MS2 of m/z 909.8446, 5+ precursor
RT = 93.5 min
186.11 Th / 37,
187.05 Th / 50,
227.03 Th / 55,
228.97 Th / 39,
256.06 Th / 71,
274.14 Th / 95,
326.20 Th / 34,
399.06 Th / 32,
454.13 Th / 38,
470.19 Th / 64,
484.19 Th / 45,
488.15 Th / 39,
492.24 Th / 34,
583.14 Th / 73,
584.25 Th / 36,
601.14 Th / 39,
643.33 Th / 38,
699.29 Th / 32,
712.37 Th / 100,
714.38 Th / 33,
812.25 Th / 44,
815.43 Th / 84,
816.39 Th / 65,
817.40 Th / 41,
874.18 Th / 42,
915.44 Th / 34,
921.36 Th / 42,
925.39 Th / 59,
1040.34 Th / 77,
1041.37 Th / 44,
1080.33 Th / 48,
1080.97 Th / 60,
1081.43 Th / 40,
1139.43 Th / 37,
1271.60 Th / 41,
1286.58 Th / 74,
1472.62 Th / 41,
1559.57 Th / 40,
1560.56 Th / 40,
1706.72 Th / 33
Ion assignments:
ion	m/z
y4	484.19
y5	583.14
y6	712.37
y8	925.39
y9	1040.34
y10	1139.43
y11	1286.58
y12	1472.62
y13	1559.57
y14	1706.72
b2	274.14
b4	488.15
b5	601.14
b2-H2O	256.06
y5 isotope	584.25
y9 isotope	1041.37
y13 isotope	1560.56
Candidate peptides:
  (+57.02)-DTLTISGKPEVTC(+57.02)VVVDVGQDDPEVQFSWFVDNVEVHTAR (confidence 0.35)
Precursor neutral mass: 4544.187 Da

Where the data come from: Enzymatic digestion was performed using trypsin. These are HCD spectra. Fragments were measured at unit resolution, so match them within 0.5 m/z.